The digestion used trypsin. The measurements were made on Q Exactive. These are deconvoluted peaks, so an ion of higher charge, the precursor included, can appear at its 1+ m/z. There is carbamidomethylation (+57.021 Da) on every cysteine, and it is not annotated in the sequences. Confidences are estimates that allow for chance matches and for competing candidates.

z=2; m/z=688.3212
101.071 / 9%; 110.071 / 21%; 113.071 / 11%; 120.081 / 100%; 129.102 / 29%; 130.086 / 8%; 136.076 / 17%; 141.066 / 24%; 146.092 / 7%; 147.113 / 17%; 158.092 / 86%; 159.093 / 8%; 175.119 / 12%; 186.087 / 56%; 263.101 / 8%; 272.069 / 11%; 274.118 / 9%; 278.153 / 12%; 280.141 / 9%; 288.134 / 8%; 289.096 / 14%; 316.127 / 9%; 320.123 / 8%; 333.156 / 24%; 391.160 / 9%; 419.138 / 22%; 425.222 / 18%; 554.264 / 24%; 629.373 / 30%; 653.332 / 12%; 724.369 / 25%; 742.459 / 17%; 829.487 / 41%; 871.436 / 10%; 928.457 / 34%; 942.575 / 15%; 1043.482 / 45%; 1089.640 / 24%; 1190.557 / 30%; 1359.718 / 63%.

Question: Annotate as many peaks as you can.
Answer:
mz,ion
147.113,y1
278.153,y2
425.222,y3
554.264,y4
653.332,y5
724.369,y6
871.436,y7
928.457,y8
1043.482,y9
1190.557,y10
186.087,b2
333.156,b3
129.102,y1-H2O
130.086,y1-NH3
316.127,b3-NH3
158.092,a2
263.101,internal FD
320.123,internal FDG
391.160,internal AFDG
120.081,Imm-F

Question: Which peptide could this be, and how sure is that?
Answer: NAFDGFAVEFMK (confidence 0.99)

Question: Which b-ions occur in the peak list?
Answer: b2 and b3.